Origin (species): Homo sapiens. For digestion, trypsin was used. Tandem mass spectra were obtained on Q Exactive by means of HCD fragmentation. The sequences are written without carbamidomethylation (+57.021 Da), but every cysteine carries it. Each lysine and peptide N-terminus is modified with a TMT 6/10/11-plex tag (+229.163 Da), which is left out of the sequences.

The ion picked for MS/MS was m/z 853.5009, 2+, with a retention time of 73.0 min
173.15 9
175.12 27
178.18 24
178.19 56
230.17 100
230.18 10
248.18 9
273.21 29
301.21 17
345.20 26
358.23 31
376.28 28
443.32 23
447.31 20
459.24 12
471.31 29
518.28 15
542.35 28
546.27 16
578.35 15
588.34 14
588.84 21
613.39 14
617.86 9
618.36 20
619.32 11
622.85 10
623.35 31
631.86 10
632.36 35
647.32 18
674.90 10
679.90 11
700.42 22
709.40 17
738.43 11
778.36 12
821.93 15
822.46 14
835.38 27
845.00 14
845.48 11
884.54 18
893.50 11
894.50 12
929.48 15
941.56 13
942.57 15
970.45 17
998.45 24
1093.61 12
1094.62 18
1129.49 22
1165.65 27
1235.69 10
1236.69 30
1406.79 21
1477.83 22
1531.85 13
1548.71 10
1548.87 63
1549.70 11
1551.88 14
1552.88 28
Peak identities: 230.17 is cleaved tag | 358.23 is b2 | 471.31 is b3 | 273.21 is a1 | 542.35 is b4 | 175.12 is y1 | 443.32 is a3 | 700.42 is b6 | 588.84 is b11^2 isotope | 884.54 is b8 | 301.21 is b1 | 942.57 is b9 isotope | 613.39 is b5 | 822.46 is y8 | 588.34 is b11^2 | 941.56 is b9 | 1093.61 is y11 | 894.50 is y9 isotope | 893.50 is y9 | 622.85 is b12-H2O^2 | 631.86 is b12^2 | 1235.69 is y13
Interpretation: AGLAASLAGPHSIVGR
Probability: 0.99
Monoisotopic mass: 1704.9838 Da | Mass error: +2.0 ppm | Cleavages seen: 12 of 15 | Protein match: Extracellular superoxide dismutase [Cu-Zn] (SOD3, P08294) | Residues: 161-176 | Taxon: Homo sapiens | Neutral mass: 1704.987 Da
Further peaks fit a co-eluting peptide: DNSTMGYMMAK (2+), giving 376.28 is y1 | 447.31 is y2 | 459.24 is b2 | 546.27 is b3 | 578.35 is y3 | 647.32 is b4 | 709.40 is y4 | 778.36 is b5 | 835.38 is b6 | 929.48 is y6 | 998.45 is b7 | 1129.49 is b8